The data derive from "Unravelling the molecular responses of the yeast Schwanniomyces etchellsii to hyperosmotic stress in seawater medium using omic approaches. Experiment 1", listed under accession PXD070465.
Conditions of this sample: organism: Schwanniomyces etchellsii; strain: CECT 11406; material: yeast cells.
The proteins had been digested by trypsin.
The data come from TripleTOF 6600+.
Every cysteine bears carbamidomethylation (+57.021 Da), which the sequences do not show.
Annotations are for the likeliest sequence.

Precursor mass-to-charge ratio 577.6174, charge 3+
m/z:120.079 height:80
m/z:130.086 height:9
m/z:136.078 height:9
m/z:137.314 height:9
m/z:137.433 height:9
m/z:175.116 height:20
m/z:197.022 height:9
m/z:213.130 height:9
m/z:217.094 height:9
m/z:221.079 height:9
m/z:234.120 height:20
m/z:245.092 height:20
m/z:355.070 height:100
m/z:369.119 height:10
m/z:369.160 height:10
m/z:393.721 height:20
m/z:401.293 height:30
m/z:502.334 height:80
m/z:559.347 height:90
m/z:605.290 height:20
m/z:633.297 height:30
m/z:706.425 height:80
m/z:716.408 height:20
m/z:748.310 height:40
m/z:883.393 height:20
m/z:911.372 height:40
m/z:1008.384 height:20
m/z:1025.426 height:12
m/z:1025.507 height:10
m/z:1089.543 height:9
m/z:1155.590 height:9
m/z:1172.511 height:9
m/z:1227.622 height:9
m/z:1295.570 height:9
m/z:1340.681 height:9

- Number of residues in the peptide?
  It has 14 residues.

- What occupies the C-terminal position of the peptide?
  Residue: arginine (R).

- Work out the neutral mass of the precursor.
  Using (m/z − 1.00728) × 3, the mass is 1729.830 Da.

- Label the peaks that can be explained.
  y1 175.116
y3 401.293
y4 502.334
y5 559.347
y6 706.425
y10 1227.622
y11 1340.681
b5 633.297
b6 748.310
b7 911.372
b8 1025.426
b9 1172.511
y10-H2O++ 605.290
b2-NH3 245.092
b8-NH3 1008.384
a2 234.120
imm F 120.079
imm Y 136.078

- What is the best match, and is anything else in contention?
  FNEIEDYNFGTLLR
How sure: high, 99%

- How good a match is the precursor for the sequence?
  m/z calculated: 577.6177. Resulting error: -0.4 ppm.